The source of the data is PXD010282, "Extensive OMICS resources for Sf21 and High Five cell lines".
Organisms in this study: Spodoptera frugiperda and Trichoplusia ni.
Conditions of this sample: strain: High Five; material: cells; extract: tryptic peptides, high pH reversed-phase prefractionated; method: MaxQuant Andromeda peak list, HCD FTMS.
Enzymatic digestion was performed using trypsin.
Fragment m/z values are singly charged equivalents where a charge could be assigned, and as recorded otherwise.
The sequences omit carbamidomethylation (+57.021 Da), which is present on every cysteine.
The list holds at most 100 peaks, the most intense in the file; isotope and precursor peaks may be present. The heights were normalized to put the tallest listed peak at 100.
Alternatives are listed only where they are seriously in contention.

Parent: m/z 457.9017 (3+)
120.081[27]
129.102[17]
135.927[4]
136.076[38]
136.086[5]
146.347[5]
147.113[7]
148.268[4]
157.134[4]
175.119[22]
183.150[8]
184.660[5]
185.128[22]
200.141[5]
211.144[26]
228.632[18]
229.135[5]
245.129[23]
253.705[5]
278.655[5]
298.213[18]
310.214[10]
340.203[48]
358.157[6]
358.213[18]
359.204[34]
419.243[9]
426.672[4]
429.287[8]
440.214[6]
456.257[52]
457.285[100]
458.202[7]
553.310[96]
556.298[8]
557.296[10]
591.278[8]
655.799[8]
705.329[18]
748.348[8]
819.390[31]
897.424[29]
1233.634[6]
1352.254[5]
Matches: {"AKLEDFDPPPSR": "confident, 99%"}
Formula: C61H94N16O20; Monoisotopic mass: 1370.6830 Da; Share of listed intensity explained: 37%; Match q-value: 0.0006; Observed mass: 1370.683 Da; Order taken from the database: A1-K2, L3-D5, F6-D7, P10-S11
Interpreted peaks: 553.310: y5, 456.257: y4, 359.204: y3, 819.390: b7, 120.081: imm. F, 175.119: y1, 228.632: y4++, 557.296: b5, 200.141: b2, 229.135: y4++ M+1